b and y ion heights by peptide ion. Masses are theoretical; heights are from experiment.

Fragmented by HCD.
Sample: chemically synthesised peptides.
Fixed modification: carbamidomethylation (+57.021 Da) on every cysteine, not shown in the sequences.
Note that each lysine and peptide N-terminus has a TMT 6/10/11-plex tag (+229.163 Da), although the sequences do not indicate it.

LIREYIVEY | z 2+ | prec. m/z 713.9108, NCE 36
182.081 <32> y1
311.124 <6> y2
343.254 <19> b1
371.245 <34> b4^2
410.192 <3> y3
452.776 <74> b5^2
456.338 <17> b2
509.318 <92> b6^2
558.853 <79> b7^2
612.439 <5> b3
623.374 <100> b8^2
741.482 <7> b4
904.545 <21> b5
971.483 <5> y7
1017.629 <35> b6
1084.567 <12> y8
1116.698 <16> b7
1245.740 <8> b8

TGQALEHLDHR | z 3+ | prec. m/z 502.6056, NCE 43
175.119 <34> y1
312.178 <100> y2
331.218 <5> b1
339.178 <5> y5^2
388.239 <15> b2
427.205 <8> y3
483.764 <3> b7^2
516.298 <59> b3
540.289 <12> y4
587.335 <56> b4
597.819 <2> b9^2
677.348 <10> y5
700.419 <18> b5
806.390 <5> y6
829.462 <22> b6
919.474 <3> y7

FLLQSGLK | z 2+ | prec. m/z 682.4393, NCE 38
376.276 <54> y1
377.239 <100> b1
489.360 <13> y2
490.323 <82> b2
546.381 <32> y3
603.407 <51> b3
633.413 <58> y4
731.465 <35> b4
761.472 <36> y5
818.497 <11> b5
874.556 <30> y6
875.519 <19> b6
987.640 <22> y7

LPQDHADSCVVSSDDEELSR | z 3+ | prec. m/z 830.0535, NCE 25
175.119 <10> y1
262.151 <6> y2
343.254 <7> b1
410.729 <32> b5^2
446.248 <30> b6^2
503.761 <45> b7^2
547.277 <28> b8^2
618.291 <38> y11^2
627.293 <70> b9^2
633.320 <8> y5
676.827 <100> b10^2
683.393 <14> b4
726.361 <72> b11^2
748.347 <12> y6
769.877 <21> b12^2
813.393 <4> b13^2
820.451 <34> b5
863.374 <16> y7
870.907 <7> b14^2
903.384 <7> y16^2
928.420 <7> b15^2
950.406 <23> y8
1037.438 <88> y9
1057.463 <7> b17^2
1073.453 <9> y19^2
1136.507 <71> y10
1235.575 <15> y11
1395.606 <9> y12
1482.638 <9> y13
1597.665 <11> y14
1668.702 <5> y15

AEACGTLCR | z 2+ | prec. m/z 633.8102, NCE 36
175.119 <81> y1
301.207 <37> b1
335.150 <12> y2
430.250 <55> b2
448.234 <5> y3
501.287 <30> b3
606.303 <19> y5
661.318 <27> b4
718.339 <28> b5
766.333 <21> y6
819.387 <100> b6
837.371 <53> y7
932.471 <57> b7
966.413 <50> y8

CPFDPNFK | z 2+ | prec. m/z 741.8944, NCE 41
376.276 <40> y1
390.201 <88> b1
487.254 <5> b2
523.344 <32> y2
634.322 <9> b3
637.387 <16> y3
734.440 <100> y4
749.349 <55> b4
849.467 <6> y5
960.445 <3> b6
996.535 <2> y6
1093.588 <6> y7